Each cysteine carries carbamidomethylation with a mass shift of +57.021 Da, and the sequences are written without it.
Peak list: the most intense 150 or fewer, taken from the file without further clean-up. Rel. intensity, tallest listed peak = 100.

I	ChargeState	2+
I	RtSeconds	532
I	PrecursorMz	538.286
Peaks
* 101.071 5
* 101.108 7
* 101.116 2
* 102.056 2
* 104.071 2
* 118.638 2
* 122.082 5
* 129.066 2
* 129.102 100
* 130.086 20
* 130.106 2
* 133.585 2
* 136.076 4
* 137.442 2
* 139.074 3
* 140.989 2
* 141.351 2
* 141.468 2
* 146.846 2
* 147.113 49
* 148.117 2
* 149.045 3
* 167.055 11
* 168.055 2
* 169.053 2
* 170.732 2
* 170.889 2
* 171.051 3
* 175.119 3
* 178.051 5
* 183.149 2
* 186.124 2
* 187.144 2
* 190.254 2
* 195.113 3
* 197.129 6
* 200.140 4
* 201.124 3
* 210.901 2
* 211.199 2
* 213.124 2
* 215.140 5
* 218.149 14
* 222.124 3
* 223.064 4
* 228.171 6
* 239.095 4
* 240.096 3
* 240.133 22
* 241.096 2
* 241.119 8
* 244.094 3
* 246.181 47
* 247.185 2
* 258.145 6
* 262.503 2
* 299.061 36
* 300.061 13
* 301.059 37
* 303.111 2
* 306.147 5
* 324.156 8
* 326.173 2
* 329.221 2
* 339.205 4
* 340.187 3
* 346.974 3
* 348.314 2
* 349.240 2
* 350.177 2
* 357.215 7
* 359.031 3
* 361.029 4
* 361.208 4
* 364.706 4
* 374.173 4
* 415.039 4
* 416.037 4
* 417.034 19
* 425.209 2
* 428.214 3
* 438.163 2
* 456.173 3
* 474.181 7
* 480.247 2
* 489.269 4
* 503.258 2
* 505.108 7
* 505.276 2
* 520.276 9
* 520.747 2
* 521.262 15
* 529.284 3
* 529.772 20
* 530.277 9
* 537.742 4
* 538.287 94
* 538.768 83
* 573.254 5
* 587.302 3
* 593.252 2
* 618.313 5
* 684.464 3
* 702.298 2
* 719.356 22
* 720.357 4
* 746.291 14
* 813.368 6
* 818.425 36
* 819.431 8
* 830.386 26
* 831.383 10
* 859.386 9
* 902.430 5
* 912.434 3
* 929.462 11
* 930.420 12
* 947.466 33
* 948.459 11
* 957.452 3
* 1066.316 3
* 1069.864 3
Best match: KEVTEQDVK
Assignment confidence: high
Modified residues: none | Matched intensity: 55% | Cleavages seen: 8 of 8 | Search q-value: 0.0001 | Neutral mass: 1074.557 Da
Assigned peaks: 129.102 y1-H2O; 538.287 prec^2+; 147.113 y1; 246.181 y2; 818.425 y7; 947.466 y8; 830.386 b7; 240.133 b2-H2O; 719.356 y6; 130.086 y1-NH3; 529.772 prec-NH3^2+; 929.462 b8; 831.383 b7 iso1; 530.277 prec-NH3^2+ iso1; 819.431 y7 iso1; 241.119 b2-NH3; 101.108 a1; 357.215 b3; 474.181 int(TEQD); 258.145 b2; 228.171 y2-H2O; 813.368 b7-NH3; 618.313 y5; 101.071 immonium Q; 361.208 y3; 489.269 y4; 339.205 b3-H2O; 720.357 y6 iso1; 340.187 b3-NH3; 587.302 b5; 201.124 int(VT); 912.434 b8-NH3; 529.284 prec-H2O^2+; 244.094 int(QD); 329.221 a3; 102.056 immonium E; 247.185 y2 iso1; 130.106 y1-H2O iso1; 148.117 y1 iso1

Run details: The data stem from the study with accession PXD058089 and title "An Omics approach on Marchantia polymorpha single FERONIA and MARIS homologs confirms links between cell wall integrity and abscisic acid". Sample species: Marchantia polymorpha. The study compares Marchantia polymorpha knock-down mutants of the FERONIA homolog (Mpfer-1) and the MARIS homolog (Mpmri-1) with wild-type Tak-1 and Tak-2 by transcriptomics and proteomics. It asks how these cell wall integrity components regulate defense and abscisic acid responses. The sample: run type: fraction series; material: thallus with rhizoids; pooled conditions: Tak-1, Tak-2, Mpfer-1, Mpmri-1; extract: strong cation exchange fractionation; fraction: SCX fraction 6. Protein digestion was performed with trypsin. Spectra were acquired by HCD fragmentation; the instrument was Q Exactive Plus.